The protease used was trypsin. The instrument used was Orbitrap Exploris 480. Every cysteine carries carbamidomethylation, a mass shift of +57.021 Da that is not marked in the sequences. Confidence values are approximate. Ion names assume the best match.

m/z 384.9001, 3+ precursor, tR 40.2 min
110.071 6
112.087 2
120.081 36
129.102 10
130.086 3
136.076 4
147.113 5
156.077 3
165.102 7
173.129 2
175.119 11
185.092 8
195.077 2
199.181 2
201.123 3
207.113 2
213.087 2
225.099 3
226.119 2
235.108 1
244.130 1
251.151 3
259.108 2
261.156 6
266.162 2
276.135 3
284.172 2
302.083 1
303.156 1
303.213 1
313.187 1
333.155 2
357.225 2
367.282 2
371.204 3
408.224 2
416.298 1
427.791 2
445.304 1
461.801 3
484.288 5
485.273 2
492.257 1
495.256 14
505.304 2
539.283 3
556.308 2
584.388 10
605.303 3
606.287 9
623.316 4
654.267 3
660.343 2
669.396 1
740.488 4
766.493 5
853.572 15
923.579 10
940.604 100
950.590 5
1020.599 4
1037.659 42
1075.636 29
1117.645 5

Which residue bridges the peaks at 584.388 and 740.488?
The peaks are 156.100 apart, matching arginine (R) with residue mass 156.101.

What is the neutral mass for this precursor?
1151.678 Da, obtained as 3 × (m/z − 1.00728).

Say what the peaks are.
175.12 y1 +R, 303.21 y2 +K, 416.30 y3 +L, 584.39 y5 +PA, 740.49 y6 +R, 853.57 y7 +L, 940.60 y8 +S, 1037.66 y9 +P, 213.09 b2 +DP, 923.58 y8-NH3, 461.80 y8-H2O(2+), 195.08 b2-H2O, 185.09 a2, 173.13 internal-SL-CO, 201.12 internal-SL, 357.23 internal-SLR, 112.09 Imm-R-NH3

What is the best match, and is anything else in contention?
DPSLRPALKR
Est. probability: 99%

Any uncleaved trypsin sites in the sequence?
Number missed: 1, directly after K9.